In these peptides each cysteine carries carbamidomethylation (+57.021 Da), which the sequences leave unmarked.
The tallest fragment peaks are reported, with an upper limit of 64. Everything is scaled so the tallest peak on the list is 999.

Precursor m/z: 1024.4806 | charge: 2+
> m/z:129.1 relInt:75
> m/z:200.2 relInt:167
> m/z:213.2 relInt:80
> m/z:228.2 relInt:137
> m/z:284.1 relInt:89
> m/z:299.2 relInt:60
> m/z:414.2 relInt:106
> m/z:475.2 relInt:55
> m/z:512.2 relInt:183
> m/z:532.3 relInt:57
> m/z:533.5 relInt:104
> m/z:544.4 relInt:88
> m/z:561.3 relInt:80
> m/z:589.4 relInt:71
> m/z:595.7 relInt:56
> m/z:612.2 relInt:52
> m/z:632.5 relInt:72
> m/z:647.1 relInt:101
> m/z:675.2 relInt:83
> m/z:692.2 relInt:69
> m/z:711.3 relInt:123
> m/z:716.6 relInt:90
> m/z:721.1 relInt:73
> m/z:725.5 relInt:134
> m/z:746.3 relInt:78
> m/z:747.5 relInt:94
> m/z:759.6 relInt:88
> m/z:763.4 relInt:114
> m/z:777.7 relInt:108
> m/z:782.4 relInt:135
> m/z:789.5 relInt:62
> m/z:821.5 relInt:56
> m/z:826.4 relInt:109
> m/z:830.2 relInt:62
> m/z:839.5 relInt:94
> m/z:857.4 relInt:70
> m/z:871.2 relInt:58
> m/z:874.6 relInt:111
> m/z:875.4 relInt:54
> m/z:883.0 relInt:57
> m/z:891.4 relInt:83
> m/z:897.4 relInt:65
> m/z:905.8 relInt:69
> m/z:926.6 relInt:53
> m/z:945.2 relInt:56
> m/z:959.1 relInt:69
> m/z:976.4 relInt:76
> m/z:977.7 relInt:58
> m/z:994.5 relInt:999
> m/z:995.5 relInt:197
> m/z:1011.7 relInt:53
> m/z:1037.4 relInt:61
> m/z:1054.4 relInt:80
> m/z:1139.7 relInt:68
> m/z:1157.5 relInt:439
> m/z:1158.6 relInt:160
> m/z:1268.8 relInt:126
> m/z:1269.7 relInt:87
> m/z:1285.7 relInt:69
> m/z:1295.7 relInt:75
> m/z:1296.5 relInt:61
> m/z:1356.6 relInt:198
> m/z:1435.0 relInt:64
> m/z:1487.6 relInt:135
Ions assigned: 213.2 (y2 +GH); 284.1 (y3 +A); 512.2 (y5 +EV); 725.5 (y7 +NV); 826.4 (y8 +T); 897.4 (y9 +A); 994.5 (y10 +P); 1157.5 (y11 +Y); 1285.7 (y12 +Q); 1356.6 (y13 +A); 1487.6 (y14 +M); 228.2 (b2 +NL); 299.2 (b3 +A); 414.2 (b4 +D); 561.3 (b5 +F); 692.2 (b6 +M); 763.4 (b7 +A); 891.4 (b8 +Q); 1054.4 (b9 +Y); 976.4 (y10-H2O); 675.2 (b6-NH3); 746.3 (b7-NH3); 1037.4 (b9-NH3); 200.2 (a2); 995.5 (y10 isotope); 1158.6 (y11 isotope)
First choice: NLADFMAQYPATNVEVAGH
Conf.: very strong, 99%
PTMs: none
Molecular formula: C90H134N24O29S
Theoretical neutral mass: 2046.9469 Da
Neutral mass: 2046.947 Da
Specificity: one end was not made by the enzyme

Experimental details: The protein sample was treated with trypsin for digestion. The instrument in this experiment was Orbitrap Fusion; ions were fragmented by HCD. The fragment scans are low resolution (about ±0.5 m/z).